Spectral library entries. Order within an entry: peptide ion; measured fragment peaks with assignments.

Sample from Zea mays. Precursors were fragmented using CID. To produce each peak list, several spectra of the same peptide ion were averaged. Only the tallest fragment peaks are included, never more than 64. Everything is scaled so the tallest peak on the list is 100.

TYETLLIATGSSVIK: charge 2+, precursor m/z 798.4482
#1 1331.778 (15)
#2 1101.679 (15) (y11)
#3 1063.553 (6) (b10)
#4 1007.538 (6)
#5 988.592 (52) (y10)
#6 988.514 (6) (b9-H2O)
#7 890.470 (7)
#8 889.500 (6)
#9 877.506 (11)
#10 875.510 (72) (y9)
#11 865.414 (6)
#12 817.446 (17)
#13 816.447 (6) (b7-H2O)
#14 792.397 (7)
#15 791.452 (6)
#16 791.408 (6)
#17 762.426 (100) (y8)
#18 753.405 (8)
#19 721.360 (5) (b6)
#20 703.362 (10) (b6-H2O)
#21 691.390 (32) (y7)
#22 686.348 (6)
#23 684.386 (7)
#24 675.372 (13)
#25 673.337 (7)
#26 657.380 (7) (y13-H2O++)
#27 640.844 (7)
#28 640.321 (6)
#29 621.326 (7)
#30 608.285 (36) (b5)
#31 596.385 (6)
#32 596.351 (6)
#33 590.338 (26) (y6)
#34 590.268 (34) (b5-H2O)
#35 580.283 (16) (a5)
#36 576.318 (7)
#37 574.267 (9)
#38 572.265 (11)
#39 563.264 (8)
#40 562.276 (12)
#41 558.298 (8)
#42 535.309 (9)
#43 524.341 (6)
#44 507.240 (16) (int. YETL)
#45 495.199 (20) (b4)
#46 478.190 (9)
#47 477.197 (16) (b4-H2O)
#48 467.217 (6)
#49 467.194 (6)
#50 457.262 (6) (int. ETLL)
#51 446.290 (13) (y4)
#52 439.246 (6)
#53 438.258 (6) (y9++)
#54 432.205 (7)
#55 430.269 (6)
#56 429.258 (8)
#57 395.172 (7)
#58 394.157 (21) (b3)
#59 360.191 (7)
#60 344.178 (6) (int. ETL)
#61 326.179 (10)
#62 310.201 (8)
#63 308.162 (11)
#64 237.121 (18) (a2)
Estimated probability: 99%

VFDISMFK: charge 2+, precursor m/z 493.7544
#1 887.422 (75) (y7)
#2 740.354 (100) (y6)
#3 723.326 (3) (y6-NH3)
#4 722.344 (4) (y6-H2O)
#5 628.233 (3)
#6 625.328 (34) (y5)
#7 616.336 (19)
#8 576.241 (3)
#9 566.255 (4)
#10 518.255 (4)
#11 512.246 (28) (y4)
#12 481.166 (3)
#13 463.212 (4) (int. FDIS)
#14 445.202 (5)
#15 429.174 (5)
#16 425.216 (12) (y3)
#17 362.165 (7) (b3)
#18 316.144 (10) (int. DIS)
#19 298.135 (5) (int. DIS-H2O)
#20 294.175 (10) (y2)
#21 263.098 (3) (int. FD)
#22 219.145 (6) (a2)
Estimated probability: 99%

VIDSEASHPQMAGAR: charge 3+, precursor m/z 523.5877
#1 1054.417 (4)
#2 1025.486 (4) (y10)
#3 954.448 (14) (y9)
#4 917.477 (4)
#5 910.401 (7)
#6 902.475 (5)
#7 869.418 (3)
#8 867.415 (16) (y8)
#9 852.321 (2)
#10 836.356 (2)
#11 802.473 (6)
#12 802.412 (43)
#13 801.400 (25)
#14 785.391 (4)
#15 771.400 (2)
#16 763.333 (3)
#17 749.337 (5)
#18 746.390 (7)
#19 735.335 (17) (y14++)
#20 732.356 (17)
#21 730.358 (100) (y7)
#22 715.384 (19)
#23 713.329 (10) (y7-NH3)
#24 702.404 (4)
#25 692.283 (2)
#26 678.794 (62) (y13++)
#27 670.287 (6) (y13-NH3++)
#28 669.783 (5) (y13-H2O++)
#29 662.314 (3)
#30 633.309 (9) (y6)
#31 628.225 (4)
#32 627.230 (6)
#33 621.277 (14) (y12++)
#34 616.279 (6) (y6-NH3)
#35 609.214 (9)
#36 601.357 (6)
#37 601.298 (24)
#38 599.239 (13)
#39 581.219 (4)
#40 577.764 (8) (y11++)
#41 577.265 (3)
#42 513.246 (8) (y10++)
#43 512.206 (4)
#44 505.247 (13) (y5)
#45 487.255 (5)
#46 484.210 (3)
#47 434.210 (11) (y8++)
#48 425.208 (4)
#49 403.140 (2) (int. DSEA)
#50 357.184 (5) (y4-NH3)
#51 313.144 (4)
#52 306.144 (3)
#53 258.140 (1)
Estimated probability: 99%